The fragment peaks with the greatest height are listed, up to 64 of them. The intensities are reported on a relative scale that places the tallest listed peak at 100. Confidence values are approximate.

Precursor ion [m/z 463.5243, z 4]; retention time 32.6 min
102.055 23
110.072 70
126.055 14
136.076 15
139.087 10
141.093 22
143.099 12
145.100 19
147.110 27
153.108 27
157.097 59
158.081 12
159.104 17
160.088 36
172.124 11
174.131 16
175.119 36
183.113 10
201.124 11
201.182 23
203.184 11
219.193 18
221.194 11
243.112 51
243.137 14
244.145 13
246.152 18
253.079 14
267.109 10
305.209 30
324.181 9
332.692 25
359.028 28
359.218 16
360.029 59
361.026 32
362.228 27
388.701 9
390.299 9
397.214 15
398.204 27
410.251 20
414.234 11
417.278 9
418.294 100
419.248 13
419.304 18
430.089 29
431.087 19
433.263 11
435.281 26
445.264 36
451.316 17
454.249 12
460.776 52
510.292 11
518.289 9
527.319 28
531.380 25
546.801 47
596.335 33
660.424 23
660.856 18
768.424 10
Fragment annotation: immonium E 102.055, y1+ 175.119, a1+ 390.299, y4++ 410.251, b1+ 418.294, y5++ 460.776, y6++ 518.289, b2+ 531.380, y7++ 546.801, y8++ 596.335, b3+ 660.424, y9++ 660.856
Proposed peptide: [iTRAQ8plex]-LIEVGDTPK[iTRAQ8plex]DR (0.50) or [iTRAQ8plex]-IIEVGDTPK[iTRAQ8plex]DR (0.50)

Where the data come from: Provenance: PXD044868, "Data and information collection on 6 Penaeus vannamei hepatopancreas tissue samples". Derived from Penaeus vannamei. The sample: material: hepatopancreas; treatment: white spot syndrome virus infection; time: 12 h post infection. Proteolysis was carried out with trypsin. These spectra were measured on Q Exactive HF.